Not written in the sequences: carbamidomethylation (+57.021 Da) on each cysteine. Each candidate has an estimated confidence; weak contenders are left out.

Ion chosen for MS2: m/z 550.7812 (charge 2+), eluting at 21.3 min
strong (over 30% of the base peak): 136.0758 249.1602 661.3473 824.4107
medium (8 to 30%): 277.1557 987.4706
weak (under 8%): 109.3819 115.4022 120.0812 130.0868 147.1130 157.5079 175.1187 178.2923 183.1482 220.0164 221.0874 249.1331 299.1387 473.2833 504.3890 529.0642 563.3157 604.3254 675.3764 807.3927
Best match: IYYGMNALR (0.99)
Calculated monoisotopic mass: 1099.5485 Da
Explained intensity: 86%
Bonds covered: 6 of 8
Taxon: Homo sapiens
Stretches of unproven order: N6-L8
Labelled peaks: 136.0758 imm Y, 175.1187 y1, 249.1602 a2, 277.1557 b2, 473.2833 y4, 604.3254 y5, 661.3473 y6, 824.4107 y7, 987.4706 y8

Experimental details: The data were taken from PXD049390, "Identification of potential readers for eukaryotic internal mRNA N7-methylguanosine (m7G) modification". Sample source (organism): Homo sapiens. The sample: strain: HepG2; material: cell lysate; extract: biotinylated RNA probe streptavidin pull-down; fraction: gel band 03. Proteins were cut into peptides with trypsin. MS instrument: Orbitrap Fusion Lumos.